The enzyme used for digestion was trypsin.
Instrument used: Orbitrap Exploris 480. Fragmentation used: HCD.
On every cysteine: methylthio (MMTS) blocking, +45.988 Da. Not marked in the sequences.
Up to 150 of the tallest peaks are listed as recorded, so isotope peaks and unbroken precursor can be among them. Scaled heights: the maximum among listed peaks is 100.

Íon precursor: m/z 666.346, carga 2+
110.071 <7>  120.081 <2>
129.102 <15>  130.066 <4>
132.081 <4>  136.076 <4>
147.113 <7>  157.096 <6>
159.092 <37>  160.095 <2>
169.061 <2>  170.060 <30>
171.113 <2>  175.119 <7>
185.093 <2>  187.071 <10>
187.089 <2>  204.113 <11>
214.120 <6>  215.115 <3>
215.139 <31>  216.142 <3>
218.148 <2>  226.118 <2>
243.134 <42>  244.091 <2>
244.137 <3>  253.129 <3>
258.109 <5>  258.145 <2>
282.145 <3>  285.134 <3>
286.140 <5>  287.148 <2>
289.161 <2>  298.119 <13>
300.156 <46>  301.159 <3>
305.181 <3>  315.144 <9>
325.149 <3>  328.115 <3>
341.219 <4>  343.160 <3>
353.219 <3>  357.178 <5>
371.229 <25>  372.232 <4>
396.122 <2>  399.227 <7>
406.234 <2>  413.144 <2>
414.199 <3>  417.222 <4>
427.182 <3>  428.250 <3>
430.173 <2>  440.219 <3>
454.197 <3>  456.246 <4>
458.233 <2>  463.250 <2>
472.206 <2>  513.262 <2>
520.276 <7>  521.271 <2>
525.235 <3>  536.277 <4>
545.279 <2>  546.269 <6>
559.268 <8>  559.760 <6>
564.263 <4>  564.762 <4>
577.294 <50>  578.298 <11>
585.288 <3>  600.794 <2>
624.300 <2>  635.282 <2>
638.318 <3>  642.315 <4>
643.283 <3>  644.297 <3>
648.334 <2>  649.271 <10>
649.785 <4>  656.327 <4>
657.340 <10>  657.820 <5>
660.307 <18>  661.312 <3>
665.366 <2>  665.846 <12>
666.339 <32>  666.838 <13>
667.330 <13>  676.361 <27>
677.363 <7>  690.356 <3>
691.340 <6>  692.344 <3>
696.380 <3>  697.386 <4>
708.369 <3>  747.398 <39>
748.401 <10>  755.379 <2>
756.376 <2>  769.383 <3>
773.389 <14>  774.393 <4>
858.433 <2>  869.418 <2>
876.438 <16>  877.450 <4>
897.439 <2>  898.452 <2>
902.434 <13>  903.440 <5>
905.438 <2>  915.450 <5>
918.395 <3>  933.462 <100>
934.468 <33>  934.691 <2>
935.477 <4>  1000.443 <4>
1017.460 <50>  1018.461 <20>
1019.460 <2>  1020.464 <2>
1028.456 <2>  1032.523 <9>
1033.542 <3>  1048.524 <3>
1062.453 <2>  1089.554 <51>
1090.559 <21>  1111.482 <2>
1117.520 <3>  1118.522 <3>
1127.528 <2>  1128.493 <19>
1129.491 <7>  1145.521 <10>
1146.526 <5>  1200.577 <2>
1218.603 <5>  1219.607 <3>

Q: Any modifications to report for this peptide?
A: None to report.

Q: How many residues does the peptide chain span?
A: Length: 15 residues.

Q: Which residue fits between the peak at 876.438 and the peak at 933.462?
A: The spacing of 57.024 matches glycine (G), whose residue mass is 57.021.

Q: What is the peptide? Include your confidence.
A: LEGVGEAVGGGTSAK 99%

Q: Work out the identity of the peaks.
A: 933.462 is y_11; 1089.554 is y_13; 577.294 is y_7; 300.156 is b_3; 243.134 is b_2; 747.398 is y_9; 934.468 is y_11 M+1; 666.339 is precursor 2+; 215.139 is a_2; 676.361 is y_8; 371.229 is a_4; 1090.559 is y_13 M+1; 876.438 is y_10; 129.102 is y_1-H2O; 666.838 is precursor 2+ M+1; 578.298 is y_7 M+1; 748.401 is y_9 M+1; 657.340 is precursor-H2O 2+; 187.071 is EG internal; 1032.523 is y_12; 677.363 is y_8 M+1; 520.276 is y_6; 399.227 is b_4; 147.113 is y_1; 214.120 is GVG internal; 157.096 is GV internal; 357.178 is VGEA internal; 1218.603 is y_14; 915.450 is y_11-H2O; 286.140 is EGV internal; 258.109 is GEA internal; 657.820 is precursor-NH3 2+; 372.232 is a_4 M+1; 456.246 is b_5; 656.327 is b_7; 536.277 is y_13-H2O 2+; 877.450 is y_10 M+1; 935.477 is y_11 M+2; 343.160 is EGVG internal; 244.137 is b_2 M+1; 301.159 is b_3 M+1; 638.318 is b_7-H2O; 428.250 is a_5; 282.145 is b_3-H2O; 305.181 is y_3; 216.142 is a_2 M+1; 585.288 is b_6; 1219.607 is y_14 M+1; 858.433 is y_10-H2O; 463.250 is y_5; 458.233 is y_11-H2O 2+; 171.113 is AV internal; 545.279 is y_13 2+; 1200.577 is y_14-H2O; 406.234 is y_4; 169.061 is EG-H2O internal; 600.794 is y_14-H2O 2+; 218.148 is y_2

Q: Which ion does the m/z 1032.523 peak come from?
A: The peak at m/z 1032.523 is the ion y_12, which here means the last 12 residues (VGEAVGGGTSAK), charge 1+.

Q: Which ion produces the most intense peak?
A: Ion y_11 is the peak at m/z 933.462: the last 11 residues (GEAVGGGTSAK), charge 1+.